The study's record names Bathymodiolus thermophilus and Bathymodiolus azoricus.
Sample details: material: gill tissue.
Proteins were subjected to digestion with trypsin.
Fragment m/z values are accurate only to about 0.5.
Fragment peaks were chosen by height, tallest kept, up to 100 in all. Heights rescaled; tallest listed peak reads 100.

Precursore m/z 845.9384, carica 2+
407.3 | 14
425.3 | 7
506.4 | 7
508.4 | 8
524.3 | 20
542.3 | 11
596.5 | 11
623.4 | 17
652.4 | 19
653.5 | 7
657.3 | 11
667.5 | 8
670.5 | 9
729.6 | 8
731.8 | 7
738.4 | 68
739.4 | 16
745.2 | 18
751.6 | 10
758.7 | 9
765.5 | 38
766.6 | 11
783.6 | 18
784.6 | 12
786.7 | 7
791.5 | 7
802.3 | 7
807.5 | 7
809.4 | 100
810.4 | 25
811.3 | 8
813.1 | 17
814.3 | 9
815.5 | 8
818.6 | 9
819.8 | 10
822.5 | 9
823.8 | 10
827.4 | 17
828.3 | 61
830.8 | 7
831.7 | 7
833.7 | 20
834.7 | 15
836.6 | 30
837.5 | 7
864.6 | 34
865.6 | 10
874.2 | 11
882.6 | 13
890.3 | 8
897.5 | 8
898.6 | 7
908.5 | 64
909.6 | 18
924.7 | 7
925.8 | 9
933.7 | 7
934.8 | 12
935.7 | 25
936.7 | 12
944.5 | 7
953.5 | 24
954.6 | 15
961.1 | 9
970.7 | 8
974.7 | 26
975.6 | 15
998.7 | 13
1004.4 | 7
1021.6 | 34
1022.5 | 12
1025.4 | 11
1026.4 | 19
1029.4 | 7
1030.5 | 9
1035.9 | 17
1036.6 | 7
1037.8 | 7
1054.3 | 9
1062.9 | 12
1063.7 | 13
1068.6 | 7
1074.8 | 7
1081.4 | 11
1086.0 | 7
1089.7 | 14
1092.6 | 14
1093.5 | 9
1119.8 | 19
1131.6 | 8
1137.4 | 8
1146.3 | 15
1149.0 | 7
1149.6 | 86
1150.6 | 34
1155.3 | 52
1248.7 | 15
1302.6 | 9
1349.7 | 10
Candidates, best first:
  EVLTVGALVADDTTMR | near certain, 99%
Molecular formula: C71H123N19O26S | Theoretical neutral mass: 1689.8607 Da | Error: +0.9 ppm | Matched intensity: 53% | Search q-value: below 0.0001 | Precursor neutral mass: 1689.862 Da
Labelled peaks: 809.4 [y7+], 1149.6 [y11+], 738.4 [y6+], 908.5 [y8+], 765.5 [b8-H2O+], 1021.6 [y9+], 1150.6 [y11+ isotope], 864.6 [b9-H2O+], 810.4 [y7+ isotope], 935.7 [b10-H2O+], 953.5 [b10+], 524.3 [b5-H2O+], 652.4 [b7-H2O+], 783.6 [b8+], 909.6 [y8+ isotope], 623.4 [y5+], 739.4 [y6+ isotope], 1248.7 [y12+], 954.6 [b10+ isotope], 407.3 [y3+], 1092.6 [y10+], 882.6 [b9+], 784.6 [b8+ isotope], 1022.5 [y9+ isotope], 936.7 [b10-H2O+ isotope], 766.6 [b8-H2O+ isotope], 542.3 [b5+], 865.6 [b9-H2O+ isotope], 1349.7 [y13+], 670.5 [b7+], 1093.5 [y10+ isotope], 508.4 [y4+], 1131.6 [y11-H2O+], 791.5 [y7-H2O+], 425.3 [b4-H2O+], 653.5 [b7-H2O+ isotope], 1068.6 [b11+]